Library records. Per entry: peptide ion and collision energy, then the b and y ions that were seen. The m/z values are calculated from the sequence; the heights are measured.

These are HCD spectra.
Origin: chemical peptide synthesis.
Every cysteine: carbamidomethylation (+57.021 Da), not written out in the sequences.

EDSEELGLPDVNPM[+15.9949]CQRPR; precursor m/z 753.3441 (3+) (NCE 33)
175.119,"6" <y1>
245.077,"12" <b2>
272.172,"11" <y2>
332.109,"8" <b3>
461.151,"9" <b4>
480.729,"7" <y7²⁺>
537.750,"2" <y8²⁺>
587.284,"40" <y9²⁺>
590.194,"6" <b5>
644.798,"2" <y10²⁺>
693.324,"82" <y11²⁺>
749.866,"12" <y12²⁺>
778.377,"100" <y13²⁺>
834.919,"43" <y14²⁺>
899.440,"22" <y15²⁺>
963.962,"6" <y16²⁺>
1007.478,"8" <y17²⁺>

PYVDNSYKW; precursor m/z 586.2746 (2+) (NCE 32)
205.097,"27" <y1>
261.123,"100" <b2>
333.192,"57" <y2>
360.192,"23" <b3>
475.219,"34" <b4>
496.255,"12" <y3>
537.748,"1" <y8²⁺>
583.287,"8" <y4>
589.262,"11" <b5>
676.294,"16" <b6>
697.330,"19" <y5>
812.357,"34" <y6>
839.357,"6" <b7>
911.426,"60" <y7>
967.452,"5" <b8>
1074.489,"41" <y8>

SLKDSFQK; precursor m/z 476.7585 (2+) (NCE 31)
147.113,"52" <y1>
201.123,"29" <b2>
275.171,"10" <y2>
376.701,"49" <y6²⁺>
433.243,"11" <y7²⁺>
444.245,"7" <b4>
509.272,"22" <y4>
624.299,"57" <y5>
678.346,"11" <b6>
752.394,"100" <y6>
806.404,"14" <b7>

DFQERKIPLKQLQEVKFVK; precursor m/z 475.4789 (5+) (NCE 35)
147.113,"89" <y1>
197.128,"24" <y3²⁺>
246.181,"33" <y2>
261.176,"7" <y4²⁺>
263.103,"20" <b2>
310.710,"52" <y5²⁺>
391.161,"4" <b3>
393.250,"58" <y3>
402.704,"3" <b6²⁺>
416.255,"6" <y10³⁺>
439.261,"10" <y7²⁺>
453.950,"3" <y11³⁺>
459.246,"29" <b7²⁺>
461.930,"3" <b11³⁺>
486.301,"100" <y12³⁺>
495.803,"20" <y8²⁺>
499.624,"3" <b12³⁺>
507.772,"12" <b8²⁺>
521.345,"41" <y4>
523.996,"2" <y13³⁺>
542.310,"31" <b13³⁺>
559.832,"15" <y9²⁺>
564.314,"9" <b9²⁺>
620.413,"13" <y5>
623.880,"27" <y10²⁺>
628.362,"10" <b10²⁺>
661.742,"3" <y16³⁺>
680.422,"12" <y11²⁺>
692.391,"4" <b11²⁺>
704.428,"4" <y17³⁺>
728.948,"32" <y12²⁺>
748.933,"3" <b12²⁺>
749.456,"21" <y6>
804.400,"13" <b6>
812.962,"2" <b13²⁺>
877.514,"11" <y7>
917.484,"8" <b7>
990.598,"5" <y8>
1118.657,"2" <y9>

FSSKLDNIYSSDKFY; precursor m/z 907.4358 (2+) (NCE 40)
182.081,"76" <y1>
235.108,"80" <b2>
329.150,"96" <y2>
450.235,"66" <b4>
453.240,"13" <b8²⁺>
457.245,"81" <y3>
563.319,"100" <b5>
572.271,"24" <y4>
659.304,"23" <y5>
678.346,"95" <b6>
746.336,"29" <y6>
792.389,"82" <b7>
905.473,"57" <b8>
909.399,"21" <y7>
1068.536,"11" <b9>
1136.526,"10" <y9>
1155.568,"10" <b10>

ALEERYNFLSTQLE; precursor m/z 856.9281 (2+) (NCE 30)
148.060,"27" <y1>
185.128,"13" <b2>
261.145,"50" <y2>
314.171,"3" <b3>
389.203,"10" <y3>
438.714,"5" <b7²⁺>
490.251,"8" <y4>
512.248,"31" <b8²⁺>
568.790,"18" <b9²⁺>
577.283,"7" <y5>
599.315,"10" <b5>
612.306,"12" <b10²⁺>
662.830,"4" <b11²⁺>
690.367,"4" <y6>
700.346,"3" <y11²⁺>
726.859,"3" <b12²⁺>
762.378,"8" <b6>
783.402,"14" <b13²⁺>
876.421,"28" <b7>
1023.489,"69" <b8>
1136.573,"100" <b9>
1223.605,"42" <b10>
1324.653,"23" <b11>
1399.685,"2" <y11>
1452.712,"35" <b12>
1528.728,"2" <y12>

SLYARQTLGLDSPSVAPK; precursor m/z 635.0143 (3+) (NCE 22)
147.113,"3" <y1>
201.123,"41" <b2>
244.166,"17" <y2>
299.682,"13" <y6²⁺>
315.203,"12" <y3>
343.198,"8" <y7²⁺>
360.195,"2" <b6²⁺>
364.187,"8" <b3>
400.711,"2" <y8²⁺>
410.719,"20" <b7²⁺>
435.224,"2" <b4>
457.253,"7" <y9²⁺>
467.261,"17" <b8²⁺>
485.764,"9" <y10²⁺>
495.772,"21" <b9²⁺>
501.303,"3" <y5>
542.306,"7" <y11²⁺>
591.325,"3" <b5>
598.356,"46" <y6>
609.828,"15" <b11²⁺>
653.344,"15" <b12²⁺>
685.388,"41" <y7>
719.383,"4" <b6>
734.910,"8" <y14²⁺>
745.386,"3" <b14²⁺>
770.428,"27" <y15²⁺>
794.920,"2" <b15²⁺>
800.415,"97" <y8>
820.431,"20" <b7>
830.439,"4" <b16²⁺>
851.960,"100" <y16²⁺>
913.499,"12" <y9>
933.515,"21" <b8>
970.520,"55" <y10>
990.537,"29" <b9>
1083.604,"4" <y11>
1103.621,"4" <b10>
1218.648,"2" <b11>
1305.680,"2" <b12>

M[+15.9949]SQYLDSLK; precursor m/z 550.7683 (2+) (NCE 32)
147.113,"55" <y1>
235.075,"35" <b2>
260.197,"22" <y2>
347.229,"57" <y3>
363.133,"35" <b3>
433.735,"3" <y7²⁺>
462.256,"62" <y4>
526.197,"12" <b4>
575.340,"73" <y5>
639.281,"4" <b5>
738.403,"100" <y6>
841.340,"2" <b7>
866.462,"33" <y7>
953.494,"43" <y8>

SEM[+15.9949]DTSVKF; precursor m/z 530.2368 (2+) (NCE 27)
166.086,"29" <y1>
217.082,"59" <b2>
294.181,"56" <y2>
364.117,"17" <b3>
393.250,"7" <y3>
422.199,"28" <y7²⁺>
447.697,"2" <b8²⁺>
479.144,"9" <b4>
480.282,"16" <y4>
486.721,"9" <y8²⁺>
580.192,"12" <b5>
581.329,"16" <y5>
667.224,"6" <b6>
696.356,"39" <y6>
766.292,"10" <b7>
843.392,"100" <y7>
894.387,"3" <b8>
972.434,"2" <y8>

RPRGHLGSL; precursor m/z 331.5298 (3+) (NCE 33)
110.071,"21" <immonium H>
132.102,"36" <y1>
205.635,"2" <b3²⁺>
219.134,"13" <y2>
234.146,"6" <b4²⁺>
254.161,"3" <b2>
302.675,"100" <b5²⁺>
359.217,"14" <b6²⁺>
370.214,"1" <y7²⁺>
387.728,"35" <b7²⁺>
410.262,"2" <b3>
431.244,"6" <b8²⁺>
467.284,"10" <b4>
604.343,"7" <b5>
774.448,"3" <b7>

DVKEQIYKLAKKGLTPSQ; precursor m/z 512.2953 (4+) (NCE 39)
147.076,"100" <y1>
215.103,"18" <b2>
234.108,"22" <y2>
331.161,"9" <y3>
343.198,"11" <b3>
472.240,"18" <b4>
538.991,"2" <b14³⁺>
559.316,"3" <b9²⁺>
572.673,"13" <b15³⁺>
600.299,"33" <b5>
658.882,"3" <b11²⁺>
713.383,"17" <b6>
787.967,"2" <y14²⁺>
858.504,"4" <y8>
858.506,"4" <b15²⁺>
876.446,"10" <b7>

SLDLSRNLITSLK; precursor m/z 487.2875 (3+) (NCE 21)
147.113,"1" <y1>
201.123,"11" <b2>
260.197,"1" <y2>
281.184,"1" <y5²⁺>
316.150,"4" <b3>
336.687,"1" <b6²⁺>
347.229,"1" <y3>
393.709,"1" <b7²⁺>
394.747,"1" <y7²⁺>
429.234,"1" <b4>
448.277,"3" <y4>
450.251,"2" <b8²⁺>
472.798,"1" <y8²⁺>
516.314,"7" <y9²⁺>
561.361,"3" <y5>
572.856,"9" <y10²⁺>
630.370,"100" <y11²⁺>
674.445,"1" <y6>
686.912,"3" <y12²⁺>
786.410,"1" <b7>
788.488,"1" <y7>
899.495,"1" <b8>
1113.626,"1" <b10>

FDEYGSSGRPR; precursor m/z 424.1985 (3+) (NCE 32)
175.119,"10" <y1>
214.640,"1" <y3²⁺>
243.151,"2" <y4²⁺>
263.103,"29" <b2>
272.172,"19" <y2>
286.667,"4" <y5²⁺>
330.183,"8" <y6²⁺>
358.694,"53" <y7²⁺>
392.145,"4" <b3>
428.273,"1" <y3>
440.225,"95" <y8²⁺>
485.294,"3" <y4>
504.746,"100" <y9²⁺>
562.260,"97" <y10²⁺>
572.326,"5" <y5>
659.358,"3" <y6>
716.380,"12" <y7>
879.443,"3" <y8>